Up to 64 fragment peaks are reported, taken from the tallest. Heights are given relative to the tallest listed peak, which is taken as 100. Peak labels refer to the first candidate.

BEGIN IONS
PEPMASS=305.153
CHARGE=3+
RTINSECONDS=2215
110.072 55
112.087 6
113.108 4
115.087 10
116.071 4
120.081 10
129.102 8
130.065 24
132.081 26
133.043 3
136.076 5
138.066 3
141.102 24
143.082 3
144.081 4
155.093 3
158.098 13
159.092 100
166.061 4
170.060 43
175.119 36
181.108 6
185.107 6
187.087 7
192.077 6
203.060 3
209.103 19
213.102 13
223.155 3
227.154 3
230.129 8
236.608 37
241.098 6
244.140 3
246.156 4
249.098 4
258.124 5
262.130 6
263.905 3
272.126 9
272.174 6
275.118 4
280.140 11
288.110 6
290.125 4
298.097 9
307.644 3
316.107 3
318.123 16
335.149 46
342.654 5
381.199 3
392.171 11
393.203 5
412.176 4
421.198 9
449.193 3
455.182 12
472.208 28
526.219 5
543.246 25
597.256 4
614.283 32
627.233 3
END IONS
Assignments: 159.092: immonium W; 110.072: immonium H; 335.149: y2+; 236.608: y3++; 175.119: y1+; 614.283: y5+; 472.208: y3+; 543.246: y4+; 209.103: internal AH; 318.123: y2-NH3+; 455.182: y3-NH3+; 280.140: internal AAH; 392.171: y6-NH3++; 115.087: internal AA-CO; 272.126: y4++; 298.097: internal HC[+57.0215]; 230.129: internal WA-CO; 272.174: a2+; 181.108: internal AH-CO; 112.087: immonium R-NH3; 258.124: internal WA; 526.219: y4-NH3+; 597.256: y5-NH3+; 307.644: y5++; 143.082: internal AA; 133.043: immonium C(cam)
Candidate: LWAAHC[+57.0215]R 99%
Chemical formula: C40H60N14O9S; Bond coverage: 5 of 6; Stretches of unproven order: L1-W2

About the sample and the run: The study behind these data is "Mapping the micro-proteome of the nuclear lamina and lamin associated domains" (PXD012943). Species: Mus musculus. The protease here was trypsin. The fragmentation method was HCD, and the measurements were made on LTQ Orbitrap.